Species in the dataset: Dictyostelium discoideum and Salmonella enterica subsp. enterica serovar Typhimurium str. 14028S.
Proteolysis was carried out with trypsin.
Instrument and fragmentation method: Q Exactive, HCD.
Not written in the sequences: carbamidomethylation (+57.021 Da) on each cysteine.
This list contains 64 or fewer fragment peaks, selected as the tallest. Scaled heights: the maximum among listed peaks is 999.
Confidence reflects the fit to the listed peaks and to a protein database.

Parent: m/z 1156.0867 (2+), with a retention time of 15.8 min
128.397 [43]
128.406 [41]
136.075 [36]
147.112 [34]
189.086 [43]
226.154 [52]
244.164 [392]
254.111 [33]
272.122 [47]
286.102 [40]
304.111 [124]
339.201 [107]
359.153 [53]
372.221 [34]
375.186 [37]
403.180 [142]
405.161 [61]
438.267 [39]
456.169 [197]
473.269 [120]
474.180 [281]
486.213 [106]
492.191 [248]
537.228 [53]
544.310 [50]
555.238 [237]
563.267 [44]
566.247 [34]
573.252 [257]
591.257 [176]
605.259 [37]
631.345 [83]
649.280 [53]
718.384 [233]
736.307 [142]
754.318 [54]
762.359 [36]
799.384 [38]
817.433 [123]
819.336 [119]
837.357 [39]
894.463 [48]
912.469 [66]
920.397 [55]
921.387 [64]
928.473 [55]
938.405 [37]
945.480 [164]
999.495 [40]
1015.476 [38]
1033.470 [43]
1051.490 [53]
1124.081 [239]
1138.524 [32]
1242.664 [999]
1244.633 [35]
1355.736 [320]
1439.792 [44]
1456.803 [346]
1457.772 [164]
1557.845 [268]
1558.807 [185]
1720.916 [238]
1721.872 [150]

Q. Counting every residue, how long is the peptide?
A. 22 residues in total.

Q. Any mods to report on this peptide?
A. No.

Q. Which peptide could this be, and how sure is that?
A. STTSDVYTTLSPIQVSSATQPK (prob. 0.99)

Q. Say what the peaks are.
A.
136.075 Y immonium
147.112 y1+
189.086 b2+
226.154 y2-H2O+
244.164 y2+
272.122 b3-H2O+
286.102 internal TSD-H2O
304.111 internal TSD
339.201 internal PIQ
359.153 b4-H2O+
372.221 y3+
403.180 internal TSDV
405.161 internal TTSD
438.267 internal PIQV
473.269 y4+
474.180 b5-H2O+
492.191 b5+
544.310 y5+
563.267 a6+
573.252 b6-H2O+
591.257 b6+
631.345 y6+
718.384 y7+
736.307 b7-H2O+
754.318 b7+
817.433 y8+
837.357 b8-H2O+
928.473 y9-NH3+
938.405 b9-H2O+
1051.490 b10-H2O+
1138.524 b11-H2O+
1242.664 y12+
1355.736 y13+
1439.792 y14-NH3+
1456.803 y14+
1557.845 y15+
1720.916 y16+

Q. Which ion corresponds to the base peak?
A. m/z 1242.664, ion y12+, the last 12 residues (SPIQVSSATQPK), charge 1+.

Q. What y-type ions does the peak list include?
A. y1, y2, y3, y4, y5, y6, y7, y8, y12, y13, y14, y15 and y16.

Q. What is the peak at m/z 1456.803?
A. Ion: y14+. m/z: 1456.803. Corresponds to the last 14 residues (TLSPIQVSSATQPK), charge 1+.